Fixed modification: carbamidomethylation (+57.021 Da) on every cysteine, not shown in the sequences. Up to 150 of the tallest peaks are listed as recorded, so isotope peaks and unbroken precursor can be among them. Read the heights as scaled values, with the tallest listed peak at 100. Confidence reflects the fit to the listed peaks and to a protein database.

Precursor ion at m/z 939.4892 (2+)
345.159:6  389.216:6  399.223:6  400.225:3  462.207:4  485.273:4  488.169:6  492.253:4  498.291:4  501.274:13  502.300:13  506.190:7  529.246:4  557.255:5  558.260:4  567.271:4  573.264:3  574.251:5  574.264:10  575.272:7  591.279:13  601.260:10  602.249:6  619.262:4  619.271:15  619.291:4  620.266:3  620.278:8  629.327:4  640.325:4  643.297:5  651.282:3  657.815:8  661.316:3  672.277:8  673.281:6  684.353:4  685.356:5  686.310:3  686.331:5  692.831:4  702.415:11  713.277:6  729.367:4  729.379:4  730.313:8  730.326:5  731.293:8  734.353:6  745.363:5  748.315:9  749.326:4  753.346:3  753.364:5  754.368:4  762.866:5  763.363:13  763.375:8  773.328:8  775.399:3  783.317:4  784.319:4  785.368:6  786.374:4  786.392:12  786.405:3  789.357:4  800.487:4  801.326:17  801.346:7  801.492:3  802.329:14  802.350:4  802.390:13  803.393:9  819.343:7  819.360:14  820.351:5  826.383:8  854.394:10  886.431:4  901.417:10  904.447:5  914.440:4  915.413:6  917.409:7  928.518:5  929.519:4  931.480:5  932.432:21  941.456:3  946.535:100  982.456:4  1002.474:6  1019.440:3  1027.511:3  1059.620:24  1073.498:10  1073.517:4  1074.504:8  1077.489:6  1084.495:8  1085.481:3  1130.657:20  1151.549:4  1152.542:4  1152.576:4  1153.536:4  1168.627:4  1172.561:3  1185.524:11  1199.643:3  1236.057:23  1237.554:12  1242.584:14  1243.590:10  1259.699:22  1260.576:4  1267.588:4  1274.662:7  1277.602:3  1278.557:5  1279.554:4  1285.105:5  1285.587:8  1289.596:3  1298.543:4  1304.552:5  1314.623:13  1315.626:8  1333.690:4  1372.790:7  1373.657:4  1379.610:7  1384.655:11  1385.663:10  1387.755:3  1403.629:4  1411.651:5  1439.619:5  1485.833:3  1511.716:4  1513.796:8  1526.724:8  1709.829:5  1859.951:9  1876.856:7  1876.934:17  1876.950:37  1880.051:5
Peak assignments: {"389.216": "y3", "502.300": "y4", "702.415": "y6", "946.535": "y8", "1059.620": "y9", "1130.657": "y10", "1259.699": "y11", "1372.790": "y12", "506.190": "b4", "619.271": "b5", "748.315": "b6", "819.360": "b7", "932.432": "b8", "485.273": "y4-NH3", "928.518": "y8-H2O", "601.260": "b5-H2O", "602.249": "b5-NH3", "730.313": "b6-H2O", "731.293": "b6-NH3", "801.346": "b7-H2O", "915.413": "b8-NH3", "591.279": "a5", "904.447": "a8", "620.278": "b5 isotope", "802.350": "b7-H2O isotope", "929.519": "y8-H2O isotope"}
Hits:
#1 EDFNLEALPFSLLQNK - confident, 99%
Modifications: none; Molecular formula: C86H132N20O27; Explained intensity: 31%; Bonds covered: 8 of 15

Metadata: Organism: Chryseobacterium nematophagum. The protease used was trypsin. For these measurements the instrument was timsTOF HT.